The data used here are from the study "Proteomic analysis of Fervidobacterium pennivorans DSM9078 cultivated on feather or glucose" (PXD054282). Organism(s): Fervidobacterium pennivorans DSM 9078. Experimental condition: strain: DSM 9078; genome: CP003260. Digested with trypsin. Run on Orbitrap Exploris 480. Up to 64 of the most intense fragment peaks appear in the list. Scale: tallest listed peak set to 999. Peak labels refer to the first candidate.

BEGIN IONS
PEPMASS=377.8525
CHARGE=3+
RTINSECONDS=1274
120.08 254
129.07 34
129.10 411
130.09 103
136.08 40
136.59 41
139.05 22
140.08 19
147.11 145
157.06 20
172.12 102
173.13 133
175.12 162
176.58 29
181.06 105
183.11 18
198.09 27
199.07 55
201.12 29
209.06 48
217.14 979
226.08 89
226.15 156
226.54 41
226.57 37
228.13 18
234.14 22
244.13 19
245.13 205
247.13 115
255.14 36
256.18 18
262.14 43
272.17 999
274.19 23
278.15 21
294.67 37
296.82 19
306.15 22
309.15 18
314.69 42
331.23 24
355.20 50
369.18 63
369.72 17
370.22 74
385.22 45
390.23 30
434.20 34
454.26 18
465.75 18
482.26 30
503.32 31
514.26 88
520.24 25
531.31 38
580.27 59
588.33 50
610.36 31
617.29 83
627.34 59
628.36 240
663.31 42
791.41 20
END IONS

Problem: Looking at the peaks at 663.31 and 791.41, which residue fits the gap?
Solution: The separation is 128.10, consistent with lysine (K) at residue mass 128.09.

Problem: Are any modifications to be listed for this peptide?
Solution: No reportable modification.

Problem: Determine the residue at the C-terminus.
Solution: R = arginine.

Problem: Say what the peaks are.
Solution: 175.12 = y1 | 272.17 = y2 | 136.59 = y2(2+) | 663.31 = y5 | 791.41 = y6 | 296.82 = y7(3+) | 255.14 = y2-17 | 226.08 = b2-18 | 580.27 = b5-18 | 355.20 = PKE internal | 520.24 = KEFD internal | 617.29 = PKEFD internal | 120.08 = immonium F

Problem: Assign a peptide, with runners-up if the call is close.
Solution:
1. ENPKEFDPR (0.95)